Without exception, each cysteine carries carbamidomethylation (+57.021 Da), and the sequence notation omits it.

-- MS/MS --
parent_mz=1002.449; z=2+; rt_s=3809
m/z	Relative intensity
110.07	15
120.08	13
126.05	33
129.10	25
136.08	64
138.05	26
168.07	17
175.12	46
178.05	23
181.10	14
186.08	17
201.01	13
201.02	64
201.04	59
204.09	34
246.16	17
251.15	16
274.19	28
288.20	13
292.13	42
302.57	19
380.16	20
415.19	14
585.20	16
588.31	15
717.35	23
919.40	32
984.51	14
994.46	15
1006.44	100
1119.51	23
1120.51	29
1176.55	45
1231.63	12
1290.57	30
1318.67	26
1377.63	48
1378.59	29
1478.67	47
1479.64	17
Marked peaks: [(1006.44, "y9"), (136.08, "immonium Y"), (1377.63, "y13"), (1478.67, "y14"), (175.12, "y1"), (1176.55, "y11"), (292.13, "int(YQ)"), (919.40, "y8"), (1290.57, "y12"), (1120.51, "y10 M+1"), (274.19, "y2"), (1119.51, "y10"), (717.35, "y6"), (380.16, "b3-H2O"), (588.31, "y5"), (120.08, "immonium F")]
Shortlist:
1. FSYQTSNGLSSDEQGEVR - confident, 99%
Modifications: none | Bond coverage: 11 of 17 | Protein match: Uncharacterized protein (GEV33_010524, A0A8J6HDV0) | Location: 104-121 | Species: Tenebrio molitor | Measured neutral mass: 2002.883 Da | Residues the ladder does not order: F1-Q4, S11-D12, Q14-E16

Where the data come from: Organism: Tenebrio molitor. Sample conditions: material: ovary; time: 1 days post-eclosion. Protein cleavage by trypsin. These are HCD spectra acquired on Q Exactive HF.